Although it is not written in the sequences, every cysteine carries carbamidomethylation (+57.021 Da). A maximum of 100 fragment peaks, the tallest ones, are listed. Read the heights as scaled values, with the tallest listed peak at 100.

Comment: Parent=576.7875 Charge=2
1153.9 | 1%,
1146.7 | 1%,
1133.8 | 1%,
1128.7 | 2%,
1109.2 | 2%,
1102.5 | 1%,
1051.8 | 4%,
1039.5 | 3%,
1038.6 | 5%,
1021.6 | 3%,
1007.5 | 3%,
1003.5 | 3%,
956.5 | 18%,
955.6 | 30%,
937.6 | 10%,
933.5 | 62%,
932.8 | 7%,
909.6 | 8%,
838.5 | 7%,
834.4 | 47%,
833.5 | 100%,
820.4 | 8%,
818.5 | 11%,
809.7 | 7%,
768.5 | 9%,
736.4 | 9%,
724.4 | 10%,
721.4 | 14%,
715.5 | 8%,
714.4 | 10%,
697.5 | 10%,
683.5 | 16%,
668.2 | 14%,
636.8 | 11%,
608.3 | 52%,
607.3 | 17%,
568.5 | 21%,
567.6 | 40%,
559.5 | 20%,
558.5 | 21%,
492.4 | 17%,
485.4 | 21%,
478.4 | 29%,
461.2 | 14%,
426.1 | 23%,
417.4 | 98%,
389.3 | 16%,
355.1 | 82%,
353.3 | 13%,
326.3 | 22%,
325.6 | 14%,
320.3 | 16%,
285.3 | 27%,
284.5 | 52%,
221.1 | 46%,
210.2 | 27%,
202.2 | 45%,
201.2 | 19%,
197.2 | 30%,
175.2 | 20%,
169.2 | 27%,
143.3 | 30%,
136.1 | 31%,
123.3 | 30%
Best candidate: YGVPEDLFGR - near certain
Elemental formula: C53H77N13O16; Backbone bonds with an ion: 6 of 9; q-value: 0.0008; Precursor neutral mass: 1151.560 Da; Stretches of unproven order: Y1-G2, L7-G9
Assignments: y1 at 175.2, y4 at 492.4, y5 at 607.3, y6 at 736.4, y7 at 833.5, y8 at 932.8, b2 at 221.1, b3 at 320.3, a4 at 389.3, b4 or y7 2+ at 417.4, parent-H2O 2+ at 567.6, y7 iso1 at 834.4

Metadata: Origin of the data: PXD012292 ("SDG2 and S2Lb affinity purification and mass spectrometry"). Taxon: Arabidopsis thaliana. The sample: material: seedlings; time: 10 days old. The digest was prepared with trypsin. Measured on Orbitrap Fusion. Fragment tolerance: 0.5 m/z.